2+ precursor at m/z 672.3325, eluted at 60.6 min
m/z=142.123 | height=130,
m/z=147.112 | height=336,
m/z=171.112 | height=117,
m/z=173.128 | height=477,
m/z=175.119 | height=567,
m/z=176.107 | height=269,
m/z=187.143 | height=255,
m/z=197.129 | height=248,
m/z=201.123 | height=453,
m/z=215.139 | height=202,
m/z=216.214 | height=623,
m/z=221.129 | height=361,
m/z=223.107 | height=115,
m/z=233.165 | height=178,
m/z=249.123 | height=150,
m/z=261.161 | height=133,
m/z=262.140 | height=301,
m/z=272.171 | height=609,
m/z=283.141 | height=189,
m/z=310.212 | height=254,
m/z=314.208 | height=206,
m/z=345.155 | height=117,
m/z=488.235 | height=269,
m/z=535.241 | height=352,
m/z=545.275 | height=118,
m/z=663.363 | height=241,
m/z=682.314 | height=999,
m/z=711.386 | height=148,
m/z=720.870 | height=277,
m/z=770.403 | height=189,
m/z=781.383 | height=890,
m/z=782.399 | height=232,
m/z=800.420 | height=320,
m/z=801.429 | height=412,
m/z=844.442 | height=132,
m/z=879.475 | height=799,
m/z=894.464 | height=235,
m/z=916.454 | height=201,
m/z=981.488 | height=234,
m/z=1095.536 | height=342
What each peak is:
- 682.314: y6
- 781.383: y7
- 175.119: y1
- 221.129: a2
- 535.241: y5
- 1095.536: y10
- 894.464: y8
- 981.488: y9
- 249.123: b2
- 545.275: b5-18
- 345.155: b3-18
First choice: FTNSLVFGTSDR
Conf.: 0.99
Next best: none in contention
Modified residues: none
Molecular formula: C59H90N16O20
Precursor mass error: -1.0 ppm
Share of listed intensity explained: 34%
Cleavages seen: 7 of 11
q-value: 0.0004
Observed mass: 1342.650 Da
Order not shown by the fragments: F1-T2, G8-D11

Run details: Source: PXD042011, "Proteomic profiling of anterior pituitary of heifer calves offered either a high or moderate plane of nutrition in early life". The sample was sourced from Bos taurus. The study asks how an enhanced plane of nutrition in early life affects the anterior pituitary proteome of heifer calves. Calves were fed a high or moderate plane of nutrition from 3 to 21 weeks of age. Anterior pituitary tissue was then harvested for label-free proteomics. Recorded for this sample: material: anterior pituitary; treatment: high plane of nutrition; time: 21 weeks of age. Digested with trypsin. The instrument in this experiment was Q Exactive HF; ions were fragmented by HCD.